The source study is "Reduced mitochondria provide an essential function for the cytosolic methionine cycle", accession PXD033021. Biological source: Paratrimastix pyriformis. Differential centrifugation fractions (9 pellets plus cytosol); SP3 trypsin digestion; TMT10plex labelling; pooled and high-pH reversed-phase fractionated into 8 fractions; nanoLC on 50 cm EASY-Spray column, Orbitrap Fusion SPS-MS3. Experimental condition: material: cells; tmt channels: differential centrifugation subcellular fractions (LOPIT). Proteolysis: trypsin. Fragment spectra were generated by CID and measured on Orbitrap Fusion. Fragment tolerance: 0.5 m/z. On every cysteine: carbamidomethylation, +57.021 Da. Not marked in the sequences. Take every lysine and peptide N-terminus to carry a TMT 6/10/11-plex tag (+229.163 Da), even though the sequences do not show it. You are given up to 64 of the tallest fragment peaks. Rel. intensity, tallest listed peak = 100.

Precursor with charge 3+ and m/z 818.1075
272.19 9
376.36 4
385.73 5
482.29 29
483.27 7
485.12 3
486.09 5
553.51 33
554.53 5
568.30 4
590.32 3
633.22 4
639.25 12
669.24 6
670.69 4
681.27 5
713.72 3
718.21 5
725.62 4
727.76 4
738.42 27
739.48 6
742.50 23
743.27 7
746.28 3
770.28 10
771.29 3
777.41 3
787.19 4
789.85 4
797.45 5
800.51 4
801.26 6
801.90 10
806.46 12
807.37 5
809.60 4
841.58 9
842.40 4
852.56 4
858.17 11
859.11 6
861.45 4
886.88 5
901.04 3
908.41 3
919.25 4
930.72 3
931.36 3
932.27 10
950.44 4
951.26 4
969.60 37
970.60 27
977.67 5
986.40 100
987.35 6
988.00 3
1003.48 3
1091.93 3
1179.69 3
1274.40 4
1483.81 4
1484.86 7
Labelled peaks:
y2: 272.19
y4: 482.29
y5: 553.51
y6: 681.27
y7: 738.42
y13: 1483.81
y14^2: 806.46
b4: 568.30
b5: 639.25
b6: 770.28
b7: 841.58
b8: 969.60
b10: 1179.69
b10^2: 590.32
b13^2: 801.90
b14^2: 858.17
b16^2: 950.44
b17^2: 986.40
y13^2 or a6: 742.50
y4 M+1: 483.27
y5 M+1: 554.53
y7 M+1: 739.48
b6 M+1: 771.29
b7 M+1: 842.40
b8 M+1: 970.60
Match: GPLAAMAQPLCDFLGQAPLPR
Certainty: 99%
Chemical formula: C107[13C]4H179N28[15N]O29S2
Theoretical neutral mass: 2451.2969 Da
Error: +1.5 ppm
Bond coverage: 12 of 20
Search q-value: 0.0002
Protein's organism: Paratrimastix pyriformis
Neutral mass: 2451.301 Da